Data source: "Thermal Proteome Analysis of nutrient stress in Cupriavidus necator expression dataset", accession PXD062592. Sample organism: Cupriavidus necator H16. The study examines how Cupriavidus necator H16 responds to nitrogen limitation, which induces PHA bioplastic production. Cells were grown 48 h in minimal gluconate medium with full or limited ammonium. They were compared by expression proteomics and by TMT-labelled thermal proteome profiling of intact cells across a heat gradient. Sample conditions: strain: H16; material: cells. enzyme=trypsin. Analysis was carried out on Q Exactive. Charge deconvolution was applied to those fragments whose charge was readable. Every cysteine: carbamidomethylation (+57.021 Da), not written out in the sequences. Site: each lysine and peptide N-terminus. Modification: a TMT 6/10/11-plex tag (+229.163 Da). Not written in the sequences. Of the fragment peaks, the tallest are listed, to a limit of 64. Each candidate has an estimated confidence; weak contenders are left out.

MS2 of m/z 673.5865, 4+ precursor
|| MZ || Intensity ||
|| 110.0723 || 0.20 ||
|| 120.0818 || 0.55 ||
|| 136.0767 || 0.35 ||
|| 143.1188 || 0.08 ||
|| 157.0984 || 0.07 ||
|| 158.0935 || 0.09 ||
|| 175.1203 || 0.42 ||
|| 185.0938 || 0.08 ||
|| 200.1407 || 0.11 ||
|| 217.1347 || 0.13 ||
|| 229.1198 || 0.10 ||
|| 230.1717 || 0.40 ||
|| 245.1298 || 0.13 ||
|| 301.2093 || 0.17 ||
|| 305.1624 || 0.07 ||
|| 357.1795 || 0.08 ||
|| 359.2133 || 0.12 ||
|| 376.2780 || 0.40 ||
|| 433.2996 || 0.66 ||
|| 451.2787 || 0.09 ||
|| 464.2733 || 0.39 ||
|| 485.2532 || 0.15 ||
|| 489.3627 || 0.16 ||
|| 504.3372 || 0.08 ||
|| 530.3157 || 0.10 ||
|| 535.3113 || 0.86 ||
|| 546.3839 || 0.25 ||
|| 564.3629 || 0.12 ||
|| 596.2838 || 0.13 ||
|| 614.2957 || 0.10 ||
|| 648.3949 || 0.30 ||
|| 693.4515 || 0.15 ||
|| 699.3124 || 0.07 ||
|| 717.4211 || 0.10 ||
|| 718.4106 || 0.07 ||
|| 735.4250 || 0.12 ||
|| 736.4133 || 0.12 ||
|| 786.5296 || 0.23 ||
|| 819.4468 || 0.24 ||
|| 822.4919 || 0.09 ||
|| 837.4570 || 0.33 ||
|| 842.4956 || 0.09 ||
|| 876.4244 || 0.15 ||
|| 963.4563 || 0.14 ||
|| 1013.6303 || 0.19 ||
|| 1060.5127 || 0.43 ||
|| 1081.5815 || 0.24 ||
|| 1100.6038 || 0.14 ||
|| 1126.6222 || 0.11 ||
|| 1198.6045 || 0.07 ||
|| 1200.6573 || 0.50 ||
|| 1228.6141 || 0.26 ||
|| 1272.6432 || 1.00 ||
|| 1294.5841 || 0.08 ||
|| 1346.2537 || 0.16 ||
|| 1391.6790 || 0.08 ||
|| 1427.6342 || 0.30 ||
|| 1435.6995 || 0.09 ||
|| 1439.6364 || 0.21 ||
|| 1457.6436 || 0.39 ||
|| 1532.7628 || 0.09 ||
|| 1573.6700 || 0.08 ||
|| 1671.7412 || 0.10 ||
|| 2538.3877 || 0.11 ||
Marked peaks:
| m/z | ion |
|---|---|
| 175.1203 | y1 +R |
| 485.2532 | y3 +YF |
| 614.2957 | y4 +E |
| 876.4244 | y6 +YV |
| 963.4563 | y7 +S |
| 1060.5127 | y8 +P |
| 1671.7412 | y13 |
| 301.2093 | b1 +A |
| 464.2733 | b2 +Y |
| 535.3113 | b3 +A |
| 648.3949 | b4 +I |
| 735.4250 | b5 +S |
| 1272.6432 | b10 |
| 1435.6995 | b11 +Y |
| 1532.7628 | b12 +P |
| 158.0935 | y1-NH3 |
| 305.1624 | y2-NH3 |
| 596.2838 | y4-H2O |
| 717.4211 | b5-H2O |
| 157.0984 | int. PS-CO |
| 185.0938 | int. PS |
| 229.1198 | int. VE |
| 120.0818 | imm F |
| 136.0767 | imm Y |
| 230.1717 | intact tag |
Proposed sequence: AYAISATLVDYPVPSYVEYFR + a calcium ion in place of two protons (+37.947 Da) (site open)
Confidence: 90%
From protein: Lytic transglycosylase domain-containing protein (H16_A0250, Q0KF19); Protein positions: 67-87; Organism: Cupriavidus necator